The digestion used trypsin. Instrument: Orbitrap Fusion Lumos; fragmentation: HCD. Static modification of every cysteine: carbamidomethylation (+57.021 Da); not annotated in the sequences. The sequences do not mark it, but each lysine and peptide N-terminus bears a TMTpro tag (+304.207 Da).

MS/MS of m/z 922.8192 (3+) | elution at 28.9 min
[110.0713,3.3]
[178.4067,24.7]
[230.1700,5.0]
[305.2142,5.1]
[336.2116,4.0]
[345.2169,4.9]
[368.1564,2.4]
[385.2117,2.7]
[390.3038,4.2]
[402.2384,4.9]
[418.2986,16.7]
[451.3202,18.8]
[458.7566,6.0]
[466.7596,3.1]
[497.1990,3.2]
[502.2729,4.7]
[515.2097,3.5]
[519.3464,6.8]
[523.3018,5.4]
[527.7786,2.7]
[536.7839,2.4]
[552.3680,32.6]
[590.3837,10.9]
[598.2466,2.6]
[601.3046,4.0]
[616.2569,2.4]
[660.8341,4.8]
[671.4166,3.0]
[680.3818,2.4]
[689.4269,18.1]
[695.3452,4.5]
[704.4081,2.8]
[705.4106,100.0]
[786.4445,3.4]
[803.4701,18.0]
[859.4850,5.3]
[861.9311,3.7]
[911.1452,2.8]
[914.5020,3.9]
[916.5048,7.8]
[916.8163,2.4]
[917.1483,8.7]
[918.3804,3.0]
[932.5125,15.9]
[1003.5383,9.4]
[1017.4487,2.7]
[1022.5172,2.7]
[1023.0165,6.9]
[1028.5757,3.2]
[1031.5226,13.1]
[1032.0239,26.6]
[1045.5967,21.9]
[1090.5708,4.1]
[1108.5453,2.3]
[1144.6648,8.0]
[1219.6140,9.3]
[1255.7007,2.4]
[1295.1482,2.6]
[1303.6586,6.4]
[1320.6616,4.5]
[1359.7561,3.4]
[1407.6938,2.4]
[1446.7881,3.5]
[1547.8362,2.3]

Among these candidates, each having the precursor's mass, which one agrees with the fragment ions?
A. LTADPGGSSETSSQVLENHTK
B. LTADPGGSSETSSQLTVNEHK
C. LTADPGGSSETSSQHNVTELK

LTADPGGSSETSSQVLENHTK, option A. How many b and y ions match? 27 for A, 18 for B and 18 for C.

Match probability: 0.99
Fragment matches: 451.3202: y1; 552.3680: y2; 689.4269: y3; 345.2169: y3²⁺; 803.4701: y4; 402.2384: y4²⁺; 932.5125: y5; 466.7596: y5²⁺; 1045.5967: y6; 523.3018: y6²⁺; 1144.6648: y7; 1359.7561: y9; 680.3818: y9²⁺; 1446.7881: y10; 1547.8362: y11; 1031.5226: y17²⁺; 418.2986: b1; 519.3464: b2; 590.3837: b3; 705.4106: b4; 859.4850: b6; 916.5048: b7; 1003.5383: b8; 1090.5708: b9; 1219.6140: b10; 1320.6616: b11; 1407.6938: b12; 671.4166: y3-H2O; 336.2116: y3-H2O²⁺; 786.4445: y4-NH3; 914.5020: y5-H2O; 1028.5757: y6-NH3; 1255.7007: y8-NH3; 1022.5172: y17-H2O²⁺; 1023.0165: y17-NH3²⁺; 390.3038: a1; 916.8163: p-H2O³⁺; 917.1483: p-NH3³⁺; 515.2097: internal PGGSSE; 110.0713: imm(H); 305.2142: intact tag; 1032.0239: y17²⁺ M+1